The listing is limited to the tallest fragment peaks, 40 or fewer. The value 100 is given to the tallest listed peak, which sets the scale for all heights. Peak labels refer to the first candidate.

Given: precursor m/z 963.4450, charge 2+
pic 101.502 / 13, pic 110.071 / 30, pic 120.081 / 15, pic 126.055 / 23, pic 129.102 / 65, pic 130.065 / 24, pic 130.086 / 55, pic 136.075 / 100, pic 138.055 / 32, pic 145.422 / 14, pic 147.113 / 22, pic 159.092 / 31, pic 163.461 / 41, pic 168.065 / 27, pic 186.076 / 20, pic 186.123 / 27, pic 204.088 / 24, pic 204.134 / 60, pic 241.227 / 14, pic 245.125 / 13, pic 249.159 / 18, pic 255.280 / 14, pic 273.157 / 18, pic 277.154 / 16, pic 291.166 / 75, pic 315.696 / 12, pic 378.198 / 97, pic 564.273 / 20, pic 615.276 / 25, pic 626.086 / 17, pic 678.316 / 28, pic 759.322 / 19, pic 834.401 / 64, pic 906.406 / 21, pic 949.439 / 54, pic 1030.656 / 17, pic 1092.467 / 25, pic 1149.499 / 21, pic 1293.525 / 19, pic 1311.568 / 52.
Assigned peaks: y1 +K (147.113), y2 +G (204.134), y3 +S (291.166), y4 +S (378.198), y5 +W (564.273), y6 +N (678.316), y8 +GV (834.401), y9 +N[Deamidated] (949.439), b2 +YL (277.154), b9 (906.406), b11 +AN[Deamidated] (1092.467), b12 +G (1149.499), y1-H2O (129.102), y1-NH3 (130.086), y2-H2O (186.123), y3-H2O (273.157), a2 (249.159), immonium H (110.071), immonium F (120.081), immonium Y (136.075), immonium W (159.092)
Proposed peptide: YLGGSHGSFAN[Deamidated]GVNWSSGK
How sure: firm
Mods: deamidation on N11; Elemental formula: C85H120N24O28; Theoretical neutral mass: 1924.8704 Da; Backbone bonds with an ion: 11 of 18; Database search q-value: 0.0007; Residues whose order the peaks leave open: Y1-L2, G3-F9

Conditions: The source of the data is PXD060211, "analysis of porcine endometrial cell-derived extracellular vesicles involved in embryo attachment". The sample was sourced from Sus scrofa domesticus. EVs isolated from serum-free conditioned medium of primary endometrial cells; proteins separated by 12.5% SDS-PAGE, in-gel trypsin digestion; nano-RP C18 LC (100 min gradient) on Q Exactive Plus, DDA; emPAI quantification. The sample: strain: primary endometrial cells; material: extracellular vesicles from cell culture medium; medium: DMEM without fetal bovine serum. The proteins were cleaved with trypsin.